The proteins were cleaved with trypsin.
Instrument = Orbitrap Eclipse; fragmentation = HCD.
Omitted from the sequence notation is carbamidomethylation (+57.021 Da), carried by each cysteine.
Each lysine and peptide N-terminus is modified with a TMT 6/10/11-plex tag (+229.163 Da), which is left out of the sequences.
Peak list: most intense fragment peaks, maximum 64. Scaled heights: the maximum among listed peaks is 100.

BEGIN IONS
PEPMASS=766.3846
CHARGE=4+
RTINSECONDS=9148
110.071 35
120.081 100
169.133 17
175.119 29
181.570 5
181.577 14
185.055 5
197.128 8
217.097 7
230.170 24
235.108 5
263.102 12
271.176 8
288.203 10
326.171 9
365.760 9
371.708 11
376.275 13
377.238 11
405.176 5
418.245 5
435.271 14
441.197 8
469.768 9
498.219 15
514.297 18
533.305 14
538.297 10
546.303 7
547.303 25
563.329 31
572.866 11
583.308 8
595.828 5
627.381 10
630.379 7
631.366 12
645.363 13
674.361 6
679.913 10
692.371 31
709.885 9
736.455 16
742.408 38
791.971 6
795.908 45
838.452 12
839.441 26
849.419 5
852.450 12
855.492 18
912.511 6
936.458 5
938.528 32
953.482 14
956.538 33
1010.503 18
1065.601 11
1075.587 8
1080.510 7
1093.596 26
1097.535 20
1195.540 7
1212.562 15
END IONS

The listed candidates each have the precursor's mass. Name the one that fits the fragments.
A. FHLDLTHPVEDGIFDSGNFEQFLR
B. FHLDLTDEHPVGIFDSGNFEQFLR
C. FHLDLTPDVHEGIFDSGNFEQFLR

A fits best. Ion types: b and y; matched: 24 for A, 19 for B and 19 for C.

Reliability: firm, 99%
Matched peaks:
110.071 → imm(H)
120.081 → imm(F)
169.133 → internal-PV-CO
175.119 → y1
197.128 → internal-PV
230.170 → whole tag
235.108 → internal-FD-CO
263.102 → internal-FD
271.176 → y2-NH3
288.203 → y2
326.171 → internal-PVE
371.708 → b4 2+
377.238 → b1
405.176 → internal-FEQ
418.245 → y3-NH3
435.271 → y3
441.197 → internal-PVED
469.768 → b6-H2O 2+
498.219 → internal-PVEDG
514.297 → b2
538.297 → b7-H2O 2+
546.303 → y4-NH3
547.303 → b7 2+
563.329 → y4
595.828 → b8 2+
627.381 → b3
645.363 → b9 2+
674.361 → y5-H2O
692.371 → y5
709.885 → b10 2+
742.408 → b4
795.908 → b12 2+
839.441 → y6
852.450 → b13 2+
855.492 → b5
936.458 → y7-NH3
938.528 → b6-H2O
953.482 → y7
956.538 → b6
1010.503 → y8
1065.601 → a7
1075.587 → b7-H2O
1080.510 → y9-NH3
1093.596 → b7
1097.535 → y9
1195.540 → y10-NH3
1212.562 → y10